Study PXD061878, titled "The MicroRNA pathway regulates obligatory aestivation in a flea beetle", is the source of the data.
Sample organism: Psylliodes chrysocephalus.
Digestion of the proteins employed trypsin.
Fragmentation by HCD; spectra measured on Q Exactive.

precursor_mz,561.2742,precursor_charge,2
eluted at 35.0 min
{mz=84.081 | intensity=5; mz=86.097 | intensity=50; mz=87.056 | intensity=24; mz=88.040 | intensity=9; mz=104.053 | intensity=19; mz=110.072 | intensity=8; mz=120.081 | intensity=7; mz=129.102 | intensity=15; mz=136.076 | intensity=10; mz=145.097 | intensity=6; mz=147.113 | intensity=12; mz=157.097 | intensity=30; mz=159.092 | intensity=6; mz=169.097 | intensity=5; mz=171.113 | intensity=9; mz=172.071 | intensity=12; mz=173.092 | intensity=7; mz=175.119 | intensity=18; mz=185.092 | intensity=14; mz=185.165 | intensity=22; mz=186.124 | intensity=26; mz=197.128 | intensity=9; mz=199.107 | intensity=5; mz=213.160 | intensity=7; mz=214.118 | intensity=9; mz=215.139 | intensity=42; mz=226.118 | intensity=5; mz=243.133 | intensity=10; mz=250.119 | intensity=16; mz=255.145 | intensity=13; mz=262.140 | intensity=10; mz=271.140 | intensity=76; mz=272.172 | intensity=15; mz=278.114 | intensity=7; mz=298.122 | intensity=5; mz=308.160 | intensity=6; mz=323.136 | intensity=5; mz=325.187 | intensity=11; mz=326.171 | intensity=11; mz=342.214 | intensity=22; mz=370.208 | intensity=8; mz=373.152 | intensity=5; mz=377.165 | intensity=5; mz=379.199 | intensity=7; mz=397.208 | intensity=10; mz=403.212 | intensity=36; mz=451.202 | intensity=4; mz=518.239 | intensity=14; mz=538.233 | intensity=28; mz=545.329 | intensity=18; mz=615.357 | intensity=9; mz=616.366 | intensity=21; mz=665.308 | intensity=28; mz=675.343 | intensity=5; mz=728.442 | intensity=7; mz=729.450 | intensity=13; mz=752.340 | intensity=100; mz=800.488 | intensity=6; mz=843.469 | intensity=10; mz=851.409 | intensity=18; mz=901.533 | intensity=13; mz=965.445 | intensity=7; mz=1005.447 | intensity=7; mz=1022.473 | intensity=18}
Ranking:
* VGNVSFDMPR (99%)
Chemical formula: C48H76N14O15S; Calculated monoisotopic mass: 1120.5335 Da; Precursor error: +0.3 ppm; Bond coverage: 9 of 9; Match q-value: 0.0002; Organism: Psylliodes chrysocephalus; Order not fixed by the main ion series: none
Fragment ions: 175.119 y1; 272.172 y2; 403.212 y3; 518.239 y4; 665.308 y5; 752.340 y6; 851.409 y7; 965.445 y8; 1022.473 y9; 157.097 b2; 271.140 b3; 370.208 b4; 255.145 y2-NH3; 1005.447 y9-NH3; 129.102 a2; 342.214 a4; 172.071 GN internal; 186.124 NV-CO internal; 214.118 NV internal; 87.056 N immonium; 88.040 D immonium; 104.053 M immonium; 120.081 F immonium